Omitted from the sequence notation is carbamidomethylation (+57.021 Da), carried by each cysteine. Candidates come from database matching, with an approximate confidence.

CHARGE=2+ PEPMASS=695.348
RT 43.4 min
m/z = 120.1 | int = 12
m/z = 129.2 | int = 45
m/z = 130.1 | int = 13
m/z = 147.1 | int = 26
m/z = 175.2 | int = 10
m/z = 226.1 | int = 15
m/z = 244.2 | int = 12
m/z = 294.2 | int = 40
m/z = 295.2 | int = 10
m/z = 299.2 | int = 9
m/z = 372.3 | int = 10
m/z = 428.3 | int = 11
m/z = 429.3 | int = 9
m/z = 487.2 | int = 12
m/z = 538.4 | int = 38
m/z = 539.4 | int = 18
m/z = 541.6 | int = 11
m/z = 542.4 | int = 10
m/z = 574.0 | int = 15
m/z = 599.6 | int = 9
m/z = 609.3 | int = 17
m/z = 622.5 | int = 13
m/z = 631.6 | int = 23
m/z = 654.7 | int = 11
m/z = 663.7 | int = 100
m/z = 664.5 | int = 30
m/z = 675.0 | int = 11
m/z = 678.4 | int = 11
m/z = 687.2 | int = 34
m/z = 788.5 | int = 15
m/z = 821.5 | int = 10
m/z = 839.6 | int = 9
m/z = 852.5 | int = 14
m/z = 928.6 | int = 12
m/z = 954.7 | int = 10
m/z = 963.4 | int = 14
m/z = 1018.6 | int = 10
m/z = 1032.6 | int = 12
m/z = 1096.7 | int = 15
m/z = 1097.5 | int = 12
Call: KDKDM[+15.9949]FAPFFK
ID confidence: almost certain
Monoisotopic mass: 1388.6799 Da
Cleavages seen: 8 of 10
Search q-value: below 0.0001
Fragment assignments:
ion	m/z
imm F	120.1
y_1-18	129.2
y_1	147.1
b_2-18	226.1
b_2	244.2
y_2	294.2
b_3	372.3
b_4	487.2
y_4	538.4
y_4 iso1	539.4
y_9^2	574.0
y_5	609.3
b_10^2 or y_10-18^2	622.5
y_10^2	631.6
precursor-17^2	687.2
b_7	852.5
y_8	1018.6
b_9	1096.7
b_9 iso1	1097.5

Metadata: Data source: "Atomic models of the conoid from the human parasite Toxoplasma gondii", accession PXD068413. The biological material was derived from Toxoplasma gondii. Digestion: trypsin. Instrument of acquisition: Orbitrap Eclipse. Fragments were measured at unit resolution, so match them within 0.5 m/z.